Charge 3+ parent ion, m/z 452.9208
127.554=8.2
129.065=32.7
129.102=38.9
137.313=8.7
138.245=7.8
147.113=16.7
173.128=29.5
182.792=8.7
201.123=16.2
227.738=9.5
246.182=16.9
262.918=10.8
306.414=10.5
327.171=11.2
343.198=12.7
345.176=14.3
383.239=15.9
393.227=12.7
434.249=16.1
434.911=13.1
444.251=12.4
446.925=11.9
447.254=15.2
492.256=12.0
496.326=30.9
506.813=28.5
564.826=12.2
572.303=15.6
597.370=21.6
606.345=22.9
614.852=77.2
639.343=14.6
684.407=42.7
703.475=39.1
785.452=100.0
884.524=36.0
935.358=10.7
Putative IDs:
* GATDKVTSTLHVK (almost certain, 99%)
PTMs: none
Formula: C58H101N17O20
Precursor error: -0.2 ppm
Share of listed intensity explained: 77%
Backbone bonds with an ion: 10 of 12
Specificity: one end was not made by the enzyme
Fragment assignments: 147.113 -> y(1) | 246.182 -> y(2) | 383.239 -> y(3) | 496.326 -> y(4) | 597.370 -> y(5) | 684.407 -> y(6) | 785.452 -> y(7) | 393.227 -> y(7)^2+ | 884.524 -> y(8) | 506.813 -> y(9)^2+ | 614.852 -> y(11)^2+ | 129.065 -> b(2) | 572.303 -> b(6) | 129.102 -> y(1)-H2O | 434.249 -> y(8)-NH3^2+ | 606.345 -> y(11)-NH3^2+ | 446.925 -> p-H2O^3+ | 447.254 -> p-NH3^3+ | 173.128 -> VT-CO internal | 201.123 -> VT internal | 343.198 -> DKV internal | 345.176 -> TDK internal

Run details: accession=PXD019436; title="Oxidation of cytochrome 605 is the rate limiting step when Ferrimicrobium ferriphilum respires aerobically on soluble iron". Biological source: Ferrimicrobium acidiphilum DSM 19497. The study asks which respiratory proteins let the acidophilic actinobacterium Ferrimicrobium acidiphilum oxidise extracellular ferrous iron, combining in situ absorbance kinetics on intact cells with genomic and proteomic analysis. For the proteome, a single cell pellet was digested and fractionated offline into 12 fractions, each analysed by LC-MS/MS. The sample: strain: DSM 19497; material: cells. Digest: trypsin. MS/MS on Orbitrap Fusion, fragmentation by HCD.